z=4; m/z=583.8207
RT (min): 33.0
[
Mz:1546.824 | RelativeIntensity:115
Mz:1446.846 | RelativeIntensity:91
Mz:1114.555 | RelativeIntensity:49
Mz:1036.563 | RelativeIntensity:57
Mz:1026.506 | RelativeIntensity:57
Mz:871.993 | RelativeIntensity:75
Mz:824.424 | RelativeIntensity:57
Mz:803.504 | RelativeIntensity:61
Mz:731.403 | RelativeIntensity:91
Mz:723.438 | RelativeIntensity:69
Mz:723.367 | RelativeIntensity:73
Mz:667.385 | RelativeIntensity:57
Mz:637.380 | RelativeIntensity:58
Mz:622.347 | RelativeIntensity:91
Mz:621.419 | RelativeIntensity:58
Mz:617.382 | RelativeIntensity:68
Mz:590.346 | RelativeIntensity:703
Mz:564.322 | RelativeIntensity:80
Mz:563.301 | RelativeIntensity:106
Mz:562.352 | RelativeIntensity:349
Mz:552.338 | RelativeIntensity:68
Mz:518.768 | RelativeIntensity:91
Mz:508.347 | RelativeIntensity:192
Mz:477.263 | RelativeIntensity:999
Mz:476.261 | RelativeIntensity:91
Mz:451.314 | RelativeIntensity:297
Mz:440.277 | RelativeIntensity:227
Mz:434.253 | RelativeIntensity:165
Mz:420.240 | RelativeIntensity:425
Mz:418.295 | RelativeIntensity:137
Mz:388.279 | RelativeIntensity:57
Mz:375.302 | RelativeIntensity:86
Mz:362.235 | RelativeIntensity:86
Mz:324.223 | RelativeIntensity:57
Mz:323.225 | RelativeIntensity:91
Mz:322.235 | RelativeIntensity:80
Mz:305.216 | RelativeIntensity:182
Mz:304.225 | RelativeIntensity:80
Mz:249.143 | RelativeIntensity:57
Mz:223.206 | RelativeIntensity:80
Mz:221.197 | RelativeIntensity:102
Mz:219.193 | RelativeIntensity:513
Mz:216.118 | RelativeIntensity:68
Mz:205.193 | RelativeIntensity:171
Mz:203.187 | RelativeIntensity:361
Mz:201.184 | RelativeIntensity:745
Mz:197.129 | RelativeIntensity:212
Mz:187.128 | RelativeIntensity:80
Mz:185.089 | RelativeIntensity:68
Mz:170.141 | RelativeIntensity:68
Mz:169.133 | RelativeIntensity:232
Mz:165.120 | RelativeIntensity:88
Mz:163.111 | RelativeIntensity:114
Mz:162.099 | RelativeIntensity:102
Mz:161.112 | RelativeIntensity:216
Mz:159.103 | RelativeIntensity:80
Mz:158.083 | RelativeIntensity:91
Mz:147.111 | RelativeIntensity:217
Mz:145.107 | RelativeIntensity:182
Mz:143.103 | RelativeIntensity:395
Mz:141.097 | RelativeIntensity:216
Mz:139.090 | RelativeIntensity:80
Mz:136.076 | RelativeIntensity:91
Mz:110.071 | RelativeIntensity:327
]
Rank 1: [+304.2054]-DGIPVSSEAERHELGK[+304.2054]
Assignment confidence: firm
Mods: an iTRAQ 8-plex tag on the N-terminus and an iTRAQ 8-plex tag on K16
Molecular formula: C86[13C]14H166N28[15N]2O33
Backbone bonds with an ion: 9 of 15
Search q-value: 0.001
Protein match: Endoplasmic reticulum-Golgi intermediate compartment protein 3 (ERGIC3, Q9Y282)
Protein positions: 111-126
Taxon: Homo sapiens
Peak labels:
* 110.071 = imm. H
* 305.216 = tag ion
* 420.240 = b1
* 451.314 = y1
* 477.263 = b2
* 508.347 = y2
* 562.352 = a3
* 590.346 = b3
* 621.419 = y3
* 622.347 = y8++
* 723.367 = b11++
* 1546.824 = y11

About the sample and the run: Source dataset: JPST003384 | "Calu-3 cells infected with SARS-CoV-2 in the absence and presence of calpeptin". Sample source (organism): Homo sapiens. Sample conditions: strain: Calu-3; material: cells. Protease: trypsin. MS/MS acquired on TripleTOF 5600.